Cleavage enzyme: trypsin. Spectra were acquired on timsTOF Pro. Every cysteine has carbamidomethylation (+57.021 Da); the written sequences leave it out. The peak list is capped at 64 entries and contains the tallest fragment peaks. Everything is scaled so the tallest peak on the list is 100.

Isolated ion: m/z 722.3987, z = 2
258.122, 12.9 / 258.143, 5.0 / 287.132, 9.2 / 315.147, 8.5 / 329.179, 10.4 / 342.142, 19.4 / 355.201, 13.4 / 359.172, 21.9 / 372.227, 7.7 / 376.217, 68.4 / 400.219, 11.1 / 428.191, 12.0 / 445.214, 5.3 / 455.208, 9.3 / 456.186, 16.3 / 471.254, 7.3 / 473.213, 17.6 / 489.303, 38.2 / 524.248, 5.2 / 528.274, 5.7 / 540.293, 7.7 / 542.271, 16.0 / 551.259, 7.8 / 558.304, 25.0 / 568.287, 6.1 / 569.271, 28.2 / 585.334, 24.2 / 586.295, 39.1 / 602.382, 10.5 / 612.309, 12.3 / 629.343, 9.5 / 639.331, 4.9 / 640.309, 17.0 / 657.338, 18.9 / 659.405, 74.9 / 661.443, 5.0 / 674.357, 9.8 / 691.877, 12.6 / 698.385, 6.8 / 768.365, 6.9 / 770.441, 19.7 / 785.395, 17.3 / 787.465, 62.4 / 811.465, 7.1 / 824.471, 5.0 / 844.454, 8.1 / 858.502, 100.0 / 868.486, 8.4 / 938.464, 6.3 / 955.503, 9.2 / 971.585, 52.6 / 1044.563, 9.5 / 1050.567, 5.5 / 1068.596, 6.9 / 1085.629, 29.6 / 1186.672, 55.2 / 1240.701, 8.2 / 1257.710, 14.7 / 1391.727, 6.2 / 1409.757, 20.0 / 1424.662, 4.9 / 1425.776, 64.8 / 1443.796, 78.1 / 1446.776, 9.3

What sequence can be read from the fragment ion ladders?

Neutral precursor mass: 1442.783 Da, from m/z 722.3987 at charge 2+.

Reading the y ions from the C-terminus, with water plus a proton (19.018) as the start:
y 376.217: +357.199 = a gap of unknown composition
y 489.303: +113.086 = L/I
y 602.382: +113.079 = L/I
y 659.405: +57.023 = G
y 787.465: +128.060 = Q
y 858.502: +71.037 = A
y 971.585: +113.083 = L/I
y 1085.629: +114.044 = N
y 1186.672: +101.043 = T
y 1257.710: +71.038 = A
Step from the final y ion to the whole peptide (MH+): 186.08 = W

b-ion ladder, read starting at the N-terminus, from a single proton (1.007):
b2 258.122: +257.115 = possibly A + W, or E + Q
b3 359.172: +101.050 = T
b4 473.213: +114.041 = N
b5 586.295: +113.082 = L/I
b6 657.338: +71.043 = A
b7 785.395: +128.057 = Q
b9 955.503: +170.108 = possibly A + V, or G + L/I
b10 1068.596: +113.093 = L/I
Spacing between the final b ion and MH+ minus water: 357.18 = a gap of unknown composition

These singly charged ions give only part of the sequence: WATNLAQGLL[gap 357.199]. Leu and Ile weigh the same, so both are written L.

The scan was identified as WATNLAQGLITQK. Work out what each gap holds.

357.199: TQK, 357.201 by calculation
The peptide's calculated mass is 1442.788 Da.

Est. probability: 99%
Explained peaks: y3+ (376.217), y4+ (489.303), y5+ (602.382), y6+ (659.405), y7+ (787.465), y8+ (858.502), y9+ (971.585), y10+ (1085.629), y11+ (1186.672), y12+ (1257.710), b2+ (258.122), b3+ (359.172), b4+ (473.213), b5+ (586.295), b6+ (657.338), b7+ (785.395), b9+ (955.503), b10+ (1068.596), y2-NH3+ (258.143), y7-NH3+ (770.441), y11-NH3++ (585.334), y12-NH3+ (1240.701), b4-H2O+ (455.208), b4-NH3+ (456.186), b5-H2O+ (568.287), b5-NH3+ (569.271), b6-H2O+ (639.331), b6-NH3+ (640.309), b7-NH3+ (768.365), b9-NH3+ (938.464), b10-H2O+ (1050.567), a5+ (558.304), a6+ (629.343), precursor+ (1443.796), internal ATN (287.132), internal TNL (329.179), internal ATNL (400.219)